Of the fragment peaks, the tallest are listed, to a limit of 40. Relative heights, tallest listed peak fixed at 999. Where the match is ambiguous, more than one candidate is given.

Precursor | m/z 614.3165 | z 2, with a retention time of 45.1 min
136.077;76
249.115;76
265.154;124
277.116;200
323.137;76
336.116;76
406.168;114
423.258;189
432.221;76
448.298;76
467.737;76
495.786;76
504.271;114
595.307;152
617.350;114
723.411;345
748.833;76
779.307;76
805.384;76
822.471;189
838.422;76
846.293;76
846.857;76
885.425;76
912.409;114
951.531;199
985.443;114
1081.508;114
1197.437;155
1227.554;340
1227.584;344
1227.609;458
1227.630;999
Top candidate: FEEVKGDYLK
How sure: 99%
Modified residues: none; Error: +0.1 ppm; Measured neutral mass: 1226.618 Da
Interpreted peaks:
136.077;76 "Imm-Y"
249.115;76 "n/a"
265.154;124 "n/a"
277.116;200 "b2"
323.137;76 "n/a"
336.116;76 "internal GDY"
406.168;114 "b3"
423.258;189 "y3"
432.221;76 "n/a"
448.298;76 "n/a"
467.737;76 "n/a"
495.786;76 "n/a"
504.271;114 "n/a"
595.307;152 "y5"
617.350;114 "n/a"
723.411;345 "y6"
748.833;76 "n/a"
779.307;76 "n/a"
805.384;76 "b7"
822.471;189 "y7"
838.422;76 "n/a"
846.293;76 "n/a"
846.857;76 "n/a"
885.425;76 "n/a"
912.409;114 "n/a"
951.531;199 "y8"
985.443;114 "n/a"
1081.508;114 "b9"
1197.437;155 "n/a"
1227.554;340 "n/a"
1227.584;344 "n/a"
1227.609;458 "n/a"
1227.630;999 "precursor"

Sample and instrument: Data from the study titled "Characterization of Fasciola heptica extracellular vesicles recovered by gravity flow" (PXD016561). The sample is from Fasciola hepatica. The sample: material: extracellular vesicles from excretory-secretory products; time: adult stage, 5 h culture; extract: gravity flow dialysis isolation. Digestion was done with trypsin.